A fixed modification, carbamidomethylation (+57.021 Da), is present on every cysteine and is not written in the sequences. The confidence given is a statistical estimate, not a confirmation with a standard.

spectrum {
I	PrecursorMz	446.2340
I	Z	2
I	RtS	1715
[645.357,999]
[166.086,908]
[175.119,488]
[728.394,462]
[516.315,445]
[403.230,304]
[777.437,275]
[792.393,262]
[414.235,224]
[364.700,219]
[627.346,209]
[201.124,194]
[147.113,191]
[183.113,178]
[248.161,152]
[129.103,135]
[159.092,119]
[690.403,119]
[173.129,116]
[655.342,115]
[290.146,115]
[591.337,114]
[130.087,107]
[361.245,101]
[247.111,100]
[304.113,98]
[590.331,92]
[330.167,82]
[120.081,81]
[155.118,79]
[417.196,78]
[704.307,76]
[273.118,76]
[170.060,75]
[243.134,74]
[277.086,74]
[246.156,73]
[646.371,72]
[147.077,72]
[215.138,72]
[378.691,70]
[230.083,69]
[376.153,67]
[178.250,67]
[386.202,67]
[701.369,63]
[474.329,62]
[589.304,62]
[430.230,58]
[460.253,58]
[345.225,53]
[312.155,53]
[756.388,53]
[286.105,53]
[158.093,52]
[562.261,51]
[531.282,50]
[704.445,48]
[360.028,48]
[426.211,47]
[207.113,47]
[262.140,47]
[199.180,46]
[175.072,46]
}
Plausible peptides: {"VM[Oxidation]ELLDR": "75%", "VM[Oxidation]ELIDR": "20%"}
These differ only by I and L, which have the same mass.
Peak labels (best match):
mz,ion
175.119,y(1)
290.146,y(2)
403.230,y(3)
516.315,y(4)
645.357,y(5)
792.393,y(6)
247.111,b(2)
376.153,b(3)
158.093,y(1)-17
273.118,y(2)-17
386.202,y(3)-17
627.346,y(5)-18
728.394,y(6)-64
183.113,b(2)-64
312.155,b(3)-64
414.235,p-64^2+
Likely interfering peptide: ISSEILTK/2 at m/z 445.76, with y(1) 147.113, b(2) 201.124, y(2) 248.161, y(3) 361.245, b(4) 417.196, y(4) 474.329, y(6) 690.403, y(7) 777.437

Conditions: The sample was prepared from Moorella thermoacetica ATCC 39073. The sample: strain: ATCC 39073. The protease used was trypsin. Run on Orbitrap Fusion Lumos, fragmented with HCD.